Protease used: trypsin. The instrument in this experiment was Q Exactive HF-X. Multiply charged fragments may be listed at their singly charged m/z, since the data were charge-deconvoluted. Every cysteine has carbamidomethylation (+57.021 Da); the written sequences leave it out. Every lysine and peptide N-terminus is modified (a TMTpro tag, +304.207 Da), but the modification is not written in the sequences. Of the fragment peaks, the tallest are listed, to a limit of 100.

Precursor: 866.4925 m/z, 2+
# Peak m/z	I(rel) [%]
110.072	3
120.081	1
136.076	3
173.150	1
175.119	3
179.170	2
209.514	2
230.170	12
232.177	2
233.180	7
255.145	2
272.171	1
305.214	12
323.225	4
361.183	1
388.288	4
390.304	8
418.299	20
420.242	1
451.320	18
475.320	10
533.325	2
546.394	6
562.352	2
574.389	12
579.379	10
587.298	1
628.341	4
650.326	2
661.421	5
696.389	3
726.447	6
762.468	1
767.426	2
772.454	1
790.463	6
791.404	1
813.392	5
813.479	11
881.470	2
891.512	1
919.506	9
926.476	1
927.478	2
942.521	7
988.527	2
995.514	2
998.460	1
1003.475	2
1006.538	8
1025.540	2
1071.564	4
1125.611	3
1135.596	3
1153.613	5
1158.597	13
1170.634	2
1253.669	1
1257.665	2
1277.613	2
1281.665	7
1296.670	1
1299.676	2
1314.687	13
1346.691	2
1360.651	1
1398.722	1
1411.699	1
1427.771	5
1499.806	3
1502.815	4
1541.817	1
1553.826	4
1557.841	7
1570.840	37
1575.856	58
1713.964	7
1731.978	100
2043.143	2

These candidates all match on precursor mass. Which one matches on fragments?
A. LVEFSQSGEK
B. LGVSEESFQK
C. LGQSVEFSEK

LGVSEESFQK, candidate B. The number of matched b and y ions is 4 for A, 18 for B and 6 for C.

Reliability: 0.99
Annotation:
120.081 immonium F
305.214 cleaved tag
390.304 a1
418.299 b1
451.320 y1
475.320 b2
546.394 a3
562.352 y2-NH3
574.389 b3
579.379 y2
661.421 b4
726.447 y3
762.468 a5
772.454 b5-H2O
790.463 b5
813.479 y4
891.512 a6
919.506 b6
942.521 y5
988.527 b7-H2O
1006.538 b7
1071.564 y6
1125.611 a8
1135.596 b8-H2O
1153.613 b8
1158.597 y7
1253.669 a9
1257.665 y8
1281.665 b9
1296.670 y9-H2O
1314.687 y9
1731.978 prec